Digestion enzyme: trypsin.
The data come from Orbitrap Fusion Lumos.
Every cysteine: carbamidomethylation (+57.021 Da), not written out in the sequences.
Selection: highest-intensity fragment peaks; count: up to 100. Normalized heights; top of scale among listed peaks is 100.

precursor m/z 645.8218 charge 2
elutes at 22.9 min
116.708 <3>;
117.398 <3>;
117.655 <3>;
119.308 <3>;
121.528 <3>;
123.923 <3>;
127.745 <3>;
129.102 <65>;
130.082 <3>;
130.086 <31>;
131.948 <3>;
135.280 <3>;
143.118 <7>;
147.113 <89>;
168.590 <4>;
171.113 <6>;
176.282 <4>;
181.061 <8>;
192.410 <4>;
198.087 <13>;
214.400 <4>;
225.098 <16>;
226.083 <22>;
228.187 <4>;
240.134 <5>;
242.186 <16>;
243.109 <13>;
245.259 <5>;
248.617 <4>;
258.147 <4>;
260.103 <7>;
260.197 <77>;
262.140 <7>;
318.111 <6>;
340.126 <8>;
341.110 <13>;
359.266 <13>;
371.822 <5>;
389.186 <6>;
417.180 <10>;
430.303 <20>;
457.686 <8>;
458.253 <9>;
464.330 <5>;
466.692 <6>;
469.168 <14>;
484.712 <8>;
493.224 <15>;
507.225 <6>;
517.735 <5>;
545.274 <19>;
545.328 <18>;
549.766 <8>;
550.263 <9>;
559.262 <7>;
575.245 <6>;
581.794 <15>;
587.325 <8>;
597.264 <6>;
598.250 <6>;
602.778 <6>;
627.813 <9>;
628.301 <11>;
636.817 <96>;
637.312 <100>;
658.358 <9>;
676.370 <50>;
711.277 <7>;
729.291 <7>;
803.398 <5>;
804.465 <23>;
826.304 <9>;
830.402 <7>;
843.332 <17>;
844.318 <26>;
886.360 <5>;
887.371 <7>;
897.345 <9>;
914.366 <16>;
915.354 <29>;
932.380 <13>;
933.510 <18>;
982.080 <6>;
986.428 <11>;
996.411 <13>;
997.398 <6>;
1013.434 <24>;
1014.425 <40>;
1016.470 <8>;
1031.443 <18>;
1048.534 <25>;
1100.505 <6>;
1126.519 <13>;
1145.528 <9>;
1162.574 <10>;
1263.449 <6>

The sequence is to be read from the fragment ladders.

For the precursor at m/z 645.8218 in charge state 2+, the neutral mass is 1289.629 Da.

With water plus a proton (19.018) as the starting point, the y ladder from the C-terminus reads:
y1 147.113: +128.095 = K
y2 260.197: +113.084 = L/I
y3 359.266: +99.069 = V
y4 430.303: +71.037 = A
y5 545.328: +115.025 = D
y6 676.370: +131.042 = M
y7 804.465: +128.095 = K
y8 933.510: +129.045 = E
y9 1048.534: +115.024 = D
y10 1162.574: +114.040 = N
MH+ minus the last y ion: 128.06 = Q

For the b series, read from the N-terminus and start from a proton (1.007):
b2 243.109: +242.102 = tentatively N + Q, order unknown
b(n) 932.380: +689.271 = unidentified residues
b(n) 1031.443: +99.063 = V
Whole peptide (MH+, less water) minus the last b ion: 241.18 = tentatively K + L/I, order unknown

Match = QNDEKMDAVLK, mass (calc.) = 1289.629 Da. Telling L from I takes more than these masses.

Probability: 0.99
Identified fragments: y1-H2O (129.102); y1-NH3 (130.086); internal-AV-CO (143.118); y1 (147.113); internal-AV (171.113); b2-H2O (225.098); b2-NH3 (226.083); internal-EK-H2O (240.134); y2-H2O (242.186); b2 (243.109); internal-EK (258.147); y2 (260.197); internal-MDA (318.111); b3-H2O (340.126); b3-NH3 (341.110); y3 (359.266); internal-EKM (389.186); internal-MDAV (417.180); y4 (430.303); b8-H2O^2 (457.686); y8-H2O^2 (458.253); b8^2 (466.692); b4-H2O (469.168); b9-H2O^2 (507.225); y5 (545.328); y10^2 (581.794); b5-H2O (597.264); b5-NH3 (598.250); precursor-H2O^2 (636.817); precursor-NH3^2 (637.312); y6-H2O (658.358); y6 (676.370); b6-NH3 (729.291); y7 (804.465); b7-H2O (843.332); b7-NH3 (844.318); b8-H2O (914.366); b8-NH3 (915.354); b8 (932.380); y8 (933.510); b9-H2O (1013.434); b9-NH3 (1014.425); b9 (1031.443); y9 (1048.534); b10-H2O (1126.519); y10 (1162.574)